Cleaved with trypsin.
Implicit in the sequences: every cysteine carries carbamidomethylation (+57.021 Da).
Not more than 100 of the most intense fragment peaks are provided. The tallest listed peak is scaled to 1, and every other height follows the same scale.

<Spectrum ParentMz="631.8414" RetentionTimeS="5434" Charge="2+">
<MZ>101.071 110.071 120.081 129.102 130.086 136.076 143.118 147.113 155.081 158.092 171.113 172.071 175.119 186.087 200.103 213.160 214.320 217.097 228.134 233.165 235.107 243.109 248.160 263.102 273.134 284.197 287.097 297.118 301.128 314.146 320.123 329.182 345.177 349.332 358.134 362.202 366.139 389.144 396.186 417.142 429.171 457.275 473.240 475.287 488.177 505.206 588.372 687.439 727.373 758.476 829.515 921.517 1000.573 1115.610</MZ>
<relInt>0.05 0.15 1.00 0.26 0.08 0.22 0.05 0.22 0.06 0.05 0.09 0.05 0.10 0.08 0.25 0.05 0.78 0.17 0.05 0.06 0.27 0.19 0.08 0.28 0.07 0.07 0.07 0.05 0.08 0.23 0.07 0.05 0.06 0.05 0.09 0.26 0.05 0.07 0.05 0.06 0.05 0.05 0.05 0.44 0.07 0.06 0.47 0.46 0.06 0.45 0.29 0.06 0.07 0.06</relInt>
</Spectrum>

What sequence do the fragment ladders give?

The 2+ precursor ion, m/z 631.8414, has neutral mass 1261.668 Da.

In the y series, reading runs from the C-terminus and begins at water plus a proton (19.018):
y1 147.113: +128.095 = K
y2 248.160: +101.047 = T
y3 362.202: +114.042 = N
y4 475.287: +113.085 = L/I
y5 588.372: +113.085 = L/I
y6 687.439: +99.067 = V
y7 758.476: +71.037 = A
y8 829.515: +71.039 = A
y10 1000.573: +171.058 = a gap, perhaps G + N
y11 1115.610: +115.037 = D
Difference between MH+ and the last y ion: 147.07 = F

For the b series, read from the N-terminus and start from a proton (1.007):
b2 263.102: +262.095 = a gap, perhaps D + F, or M + M
b3 320.123: +57.021 = G
b5 505.206: +185.083 = a gap, perhaps A + N, or G + Q

Given the precursor mass, the b ion at 320.123 and the y ion at 829.515 break bonds that are 114.04 apart: N

Match: FDGNAAVILNTK, calculated mass 1261.667 Da. Telling L from I takes more than these masses.

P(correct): 0.99
Marked peaks:
  120.081 immonium F
  129.102 y1-H2O
  130.086 y1-NH3
  143.118 int. AV-CO
  147.113 y1
  158.092 int. NA-CO
  171.113 int. AV
  172.071 int. GN
  186.087 int. NA
  213.160 int. VI
  228.134 int. LN
  235.107 a2
  243.109 int. GNA
  248.160 y2
  263.102 b2
  284.197 int. AVI
  287.097 int. DGN
  314.146 int. GNAA
  320.123 b3
  329.182 int. LNT
  345.177 y3-NH3
  358.134 int. DGNA
  362.202 y3
  417.142 b4-NH3
  457.275 y4-H2O
  475.287 y4
  488.177 b5-NH3
  505.206 b5
  588.372 y5
  687.439 y6
  758.476 y7
  829.515 y8
  1000.573 y10
  1115.610 y11